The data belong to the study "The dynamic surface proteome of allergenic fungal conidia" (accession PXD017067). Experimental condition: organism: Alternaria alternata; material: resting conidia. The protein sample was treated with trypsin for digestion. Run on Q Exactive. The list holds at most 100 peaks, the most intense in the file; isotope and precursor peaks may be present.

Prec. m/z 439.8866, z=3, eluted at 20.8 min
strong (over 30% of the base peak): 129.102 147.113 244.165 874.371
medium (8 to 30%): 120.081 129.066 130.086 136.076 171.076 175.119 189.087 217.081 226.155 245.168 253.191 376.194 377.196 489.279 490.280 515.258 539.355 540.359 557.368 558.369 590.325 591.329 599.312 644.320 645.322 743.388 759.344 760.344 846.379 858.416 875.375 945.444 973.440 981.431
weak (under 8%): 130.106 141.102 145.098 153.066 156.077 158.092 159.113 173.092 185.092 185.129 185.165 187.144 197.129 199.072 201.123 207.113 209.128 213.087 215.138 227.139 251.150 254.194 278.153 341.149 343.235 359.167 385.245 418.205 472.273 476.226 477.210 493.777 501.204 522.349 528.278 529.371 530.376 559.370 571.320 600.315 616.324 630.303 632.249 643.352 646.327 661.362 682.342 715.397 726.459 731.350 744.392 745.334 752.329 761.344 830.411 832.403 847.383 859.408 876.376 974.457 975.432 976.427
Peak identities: [(147.113, "y1"), (244.165, "y2"), (343.235, "y3"), (472.273, "y4"), (493.777, "y8^2+"), (217.081, "b2"), (846.379, "b7"), (975.432, "b8"), (129.102, "y1-H2O"), (130.086, "y1-NH3"), (226.155, "y2-H2O"), (227.139, "y2-NH3"), (199.072, "b2-H2O"), (189.087, "a2"), (501.204, "int DDNR"), (130.106, "y1-H2O isotope"), (245.168, "y2 isotope"), (847.383, "b7 isotope"), (976.427, "b8 isotope")]
Suggested sequence: TDDNRMLEVPK
Match probability: 99%
Modifications: none
Molecular formula: C54H92N16O20S
Calculated mass: 1316.6395 Da
Bonds covered: 6 of 10
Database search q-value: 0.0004
Peptide ends: one end was not made by the enzyme
Stretches of unproven order: T1-D2, N4-L7